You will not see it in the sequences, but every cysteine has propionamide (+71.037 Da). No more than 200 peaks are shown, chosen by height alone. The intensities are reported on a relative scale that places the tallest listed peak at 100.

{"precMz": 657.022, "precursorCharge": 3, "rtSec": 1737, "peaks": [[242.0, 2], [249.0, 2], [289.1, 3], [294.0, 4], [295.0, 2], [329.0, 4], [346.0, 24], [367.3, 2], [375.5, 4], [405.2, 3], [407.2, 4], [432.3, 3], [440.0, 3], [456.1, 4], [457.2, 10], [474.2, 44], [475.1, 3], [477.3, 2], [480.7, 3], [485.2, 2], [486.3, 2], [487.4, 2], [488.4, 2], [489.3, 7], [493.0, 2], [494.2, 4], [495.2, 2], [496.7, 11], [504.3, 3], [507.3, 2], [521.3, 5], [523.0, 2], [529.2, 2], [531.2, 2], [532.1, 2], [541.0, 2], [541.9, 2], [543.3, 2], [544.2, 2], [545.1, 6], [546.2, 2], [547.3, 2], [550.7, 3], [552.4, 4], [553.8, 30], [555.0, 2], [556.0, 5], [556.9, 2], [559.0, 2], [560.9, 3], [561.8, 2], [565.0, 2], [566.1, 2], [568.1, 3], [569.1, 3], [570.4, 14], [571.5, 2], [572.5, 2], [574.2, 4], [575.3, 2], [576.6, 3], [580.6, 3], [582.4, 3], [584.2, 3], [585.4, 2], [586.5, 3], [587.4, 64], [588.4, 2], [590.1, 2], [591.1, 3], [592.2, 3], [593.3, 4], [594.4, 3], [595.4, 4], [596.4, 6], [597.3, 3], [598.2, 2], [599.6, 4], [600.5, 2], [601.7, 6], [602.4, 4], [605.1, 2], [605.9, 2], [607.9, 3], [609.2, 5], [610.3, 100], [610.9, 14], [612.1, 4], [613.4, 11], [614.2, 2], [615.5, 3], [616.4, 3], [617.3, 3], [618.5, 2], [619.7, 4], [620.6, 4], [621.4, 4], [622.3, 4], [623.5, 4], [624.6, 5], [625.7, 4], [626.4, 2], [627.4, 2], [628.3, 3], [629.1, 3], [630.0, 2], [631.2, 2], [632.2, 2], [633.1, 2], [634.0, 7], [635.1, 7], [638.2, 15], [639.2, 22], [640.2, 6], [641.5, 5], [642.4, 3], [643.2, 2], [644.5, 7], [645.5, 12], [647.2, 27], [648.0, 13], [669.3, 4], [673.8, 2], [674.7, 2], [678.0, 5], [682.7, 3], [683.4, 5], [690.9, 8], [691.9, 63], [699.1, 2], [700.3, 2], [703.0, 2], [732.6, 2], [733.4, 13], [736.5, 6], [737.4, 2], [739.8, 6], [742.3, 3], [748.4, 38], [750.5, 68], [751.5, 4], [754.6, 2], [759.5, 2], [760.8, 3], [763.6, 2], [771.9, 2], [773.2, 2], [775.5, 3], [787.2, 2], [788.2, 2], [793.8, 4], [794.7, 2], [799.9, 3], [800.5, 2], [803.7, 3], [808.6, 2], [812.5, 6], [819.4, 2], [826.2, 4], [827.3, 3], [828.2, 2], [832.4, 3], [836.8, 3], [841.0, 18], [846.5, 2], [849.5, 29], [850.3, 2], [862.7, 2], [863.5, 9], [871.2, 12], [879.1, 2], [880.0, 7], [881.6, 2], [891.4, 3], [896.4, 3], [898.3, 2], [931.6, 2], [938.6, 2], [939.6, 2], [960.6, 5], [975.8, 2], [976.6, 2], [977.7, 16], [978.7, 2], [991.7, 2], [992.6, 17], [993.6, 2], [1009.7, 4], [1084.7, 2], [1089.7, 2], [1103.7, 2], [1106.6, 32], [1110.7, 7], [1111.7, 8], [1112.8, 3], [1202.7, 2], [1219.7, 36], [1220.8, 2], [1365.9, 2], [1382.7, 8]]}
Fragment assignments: 474.2 -> y4 | 587.4 -> y5 | 750.5 -> y6 | 863.5 -> y7 | 521.3 -> b5 | 622.3 -> b6 | 736.5 -> b7 | 849.5 -> b8 | 992.6 -> b9 | 496.7 -> b9++ | 1106.6 -> b10 | 553.8 -> b10++ | 1219.7 -> b11 | 610.3 -> b11++ | 1382.7 -> b12 | 691.9 -> b12++ | 748.4 -> b13++ | 841.0 -> b15++ | 457.2 -> y4-NH3 | 570.4 -> y5-NH3 | 733.4 -> y6-NH3 | 475.1 -> y4 isotope | 571.5 -> y5-NH3 isotope | 588.4 -> y5 isotope | 737.4 -> b7 isotope | 751.5 -> y6 isotope | 993.6 -> b9 isotope | 1220.8 -> b11 isotope
Call: IPPVNTNLE[Methyl]NLYLQGNR
P(correct): 0.90
Next best: none close
Mods: methylation on E9
Chemical formula: C87H141N25O27
Theoretical neutral mass: 1968.0429 Da
Explained intensity: 49%
Bond coverage: 10 of 16
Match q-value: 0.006
Source protein: Fibromodulin (FMOD, Q06828)
Order not shown by the fragments: I1-N5, Q14-G15, N16-R17

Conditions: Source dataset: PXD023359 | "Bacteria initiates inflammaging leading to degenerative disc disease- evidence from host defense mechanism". Sampled organism(s): Homo sapiens. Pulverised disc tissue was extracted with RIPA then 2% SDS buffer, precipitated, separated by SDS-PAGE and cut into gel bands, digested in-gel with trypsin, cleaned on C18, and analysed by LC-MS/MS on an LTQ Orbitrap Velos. Recorded for this sample: clinical group: normal disc. Digestion protease: trypsin. Fragmentation was carried out by CID, with LTQ Orbitrap Velos as the instrument. Fragment masses are of low resolution, good to about 0.5 m/z.